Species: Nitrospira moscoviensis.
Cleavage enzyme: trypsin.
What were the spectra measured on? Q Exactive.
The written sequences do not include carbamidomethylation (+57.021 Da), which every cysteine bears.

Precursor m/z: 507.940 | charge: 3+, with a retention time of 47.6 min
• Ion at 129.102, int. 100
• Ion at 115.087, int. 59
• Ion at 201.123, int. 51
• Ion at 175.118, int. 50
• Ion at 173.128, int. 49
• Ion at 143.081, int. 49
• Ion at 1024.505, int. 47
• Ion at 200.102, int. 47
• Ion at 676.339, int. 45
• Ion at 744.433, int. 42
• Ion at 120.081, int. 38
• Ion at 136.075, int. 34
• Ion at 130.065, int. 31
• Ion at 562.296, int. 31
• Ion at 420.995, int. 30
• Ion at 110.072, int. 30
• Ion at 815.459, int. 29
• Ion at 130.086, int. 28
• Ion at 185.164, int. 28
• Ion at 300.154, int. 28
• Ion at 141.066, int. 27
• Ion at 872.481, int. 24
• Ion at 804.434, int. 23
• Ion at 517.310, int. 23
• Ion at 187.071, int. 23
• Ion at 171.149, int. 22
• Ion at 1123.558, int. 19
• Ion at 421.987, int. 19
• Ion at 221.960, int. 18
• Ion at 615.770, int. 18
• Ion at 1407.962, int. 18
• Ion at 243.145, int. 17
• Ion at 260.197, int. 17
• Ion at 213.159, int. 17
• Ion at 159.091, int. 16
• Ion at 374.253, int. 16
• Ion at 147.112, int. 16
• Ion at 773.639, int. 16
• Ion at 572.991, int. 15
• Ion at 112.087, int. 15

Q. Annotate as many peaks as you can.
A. 175.12: y1 +R, 676.34: y5, 804.43: y6 +K, 1024.51: y8 +GY, 562.30: y9 2+ +V, 187.07: b2 +AD, 300.15: b3 +I, 112.09: R-NH3 immonium, 136.08: Y immonium

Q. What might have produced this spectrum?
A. ADIVVGYKQEMIR (very high)

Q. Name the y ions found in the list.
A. y1, y5, y6, y8 and y9.

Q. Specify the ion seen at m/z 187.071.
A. At m/z 187.071 the ion is b2, which denotes the first 2 residues (AD), charge 1+.

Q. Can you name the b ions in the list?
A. b2 and b3.